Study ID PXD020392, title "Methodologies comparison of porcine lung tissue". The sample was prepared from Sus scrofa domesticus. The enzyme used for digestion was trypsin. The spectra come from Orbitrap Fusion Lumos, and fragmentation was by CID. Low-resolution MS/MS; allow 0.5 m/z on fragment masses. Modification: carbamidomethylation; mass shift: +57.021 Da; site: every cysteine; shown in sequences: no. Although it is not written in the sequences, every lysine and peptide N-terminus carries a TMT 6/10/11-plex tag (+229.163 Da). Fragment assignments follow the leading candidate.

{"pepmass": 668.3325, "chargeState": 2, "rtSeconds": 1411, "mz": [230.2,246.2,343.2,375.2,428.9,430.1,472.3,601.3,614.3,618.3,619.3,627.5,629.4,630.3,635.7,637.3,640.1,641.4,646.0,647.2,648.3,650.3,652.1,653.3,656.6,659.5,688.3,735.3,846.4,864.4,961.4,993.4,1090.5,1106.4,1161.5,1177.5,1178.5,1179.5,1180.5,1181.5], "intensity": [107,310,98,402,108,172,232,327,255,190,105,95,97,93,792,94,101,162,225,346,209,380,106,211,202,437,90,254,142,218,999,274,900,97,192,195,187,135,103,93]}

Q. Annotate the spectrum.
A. y2 +AR at 246.2, y3 +E at 375.2, y7 at 735.3, y8 +E at 864.4, y9 +E at 993.4, b1 +I at 343.2, b2 +E at 472.3, b3 +E at 601.3, b4 +S at 688.3, b6 +GT at 846.4, b7 +D at 961.4, b8 +E at 1090.5, b9 +A at 1161.5, precursor-H2O++ at 659.5

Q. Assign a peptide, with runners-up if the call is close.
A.
1. IEESGTDEAR (very high, 99%)

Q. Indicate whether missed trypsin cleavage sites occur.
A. Zero.

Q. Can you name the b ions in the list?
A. b1, b2, b3, b4, b6, b7, b8 and b9.

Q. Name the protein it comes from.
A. SWI/SNF related, matrix associated, actin dependent regulator of chromatin subfamily c member 2 (SMARCC2, I3LRY4), residues 788 to 797; number of other genes with the same peptide: 6.

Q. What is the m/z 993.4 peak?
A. m/z 993.4, ion y9, the last 9 residues (EESGTDEAR), charge 1+.